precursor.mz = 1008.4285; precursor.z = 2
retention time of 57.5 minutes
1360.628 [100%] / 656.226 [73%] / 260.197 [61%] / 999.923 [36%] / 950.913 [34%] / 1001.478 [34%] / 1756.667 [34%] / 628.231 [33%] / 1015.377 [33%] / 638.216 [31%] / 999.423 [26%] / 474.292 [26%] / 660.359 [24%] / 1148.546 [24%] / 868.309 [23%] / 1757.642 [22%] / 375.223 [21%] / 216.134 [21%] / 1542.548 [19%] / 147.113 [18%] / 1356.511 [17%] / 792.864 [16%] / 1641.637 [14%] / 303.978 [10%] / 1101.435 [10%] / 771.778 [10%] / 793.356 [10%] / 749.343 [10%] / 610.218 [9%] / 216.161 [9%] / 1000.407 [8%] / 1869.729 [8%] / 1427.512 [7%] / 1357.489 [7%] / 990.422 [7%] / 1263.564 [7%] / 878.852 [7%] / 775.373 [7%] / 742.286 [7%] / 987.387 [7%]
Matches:
1) DGSGDSHPDFPEDADVDLK 99%
Chemical formula: C84H122N22O36
Error: +1.6 ppm
Taxon: Bos taurus
Measured neutral mass: 2014.842 Da
Peak labels:
1360.628 [100%] "y12" / 656.226 [73%] "b7" / 260.197 [61%] "y2" / 999.923 [36%] "precursor-NH3++" / 950.913 [34%] "y18++" / 1001.478 [34%] "y9" / 1756.667 [34%] "b17" / 628.231 [33%] "a7" / 1015.377 [33%] "b10" / 638.216 [31%] "b7-H2O" / 999.423 [26%] "precursor-H2O++" / 474.292 [26%] "y4" / 660.359 [24%] "y6" / 1148.546 [24%] "y10" / 868.309 [23%] "b9" / 1757.642 [22%] "unknown" / 375.223 [21%] "y3" / 216.134 [21%] "unknown" / 1542.548 [19%] "b15" / 147.113 [18%] "y1" / 1356.511 [17%] "b13" / 792.864 [16%] "y14++" / 1641.637 [14%] "b16" / 303.978 [10%] "unknown" / 1101.435 [10%] "unknown" / 771.778 [10%] "b15++" / 793.356 [10%] "unknown" / 749.343 [10%] "y13++" / 610.218 [9%] "unknown" / 216.161 [9%] "unknown" / 1000.407 [8%] "unknown" / 1869.729 [8%] "b18" / 1427.512 [7%] "b14" / 1357.489 [7%] "unknown" / 990.422 [7%] "unknown" / 1263.564 [7%] "y11" / 878.852 [7%] "unknown" / 775.373 [7%] "y7" / 742.286 [7%] "unknown" / 987.387 [7%] "unknown"

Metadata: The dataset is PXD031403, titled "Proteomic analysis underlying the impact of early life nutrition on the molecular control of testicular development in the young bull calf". The biological source of the sample is Bos taurus. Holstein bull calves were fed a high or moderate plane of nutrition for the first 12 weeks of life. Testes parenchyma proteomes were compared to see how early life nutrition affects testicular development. Conditions of this sample: material: testes parenchyma. Protease for the digest: trypsin. Mass spectrometer: Q Exactive. Fragmentation method: HCD.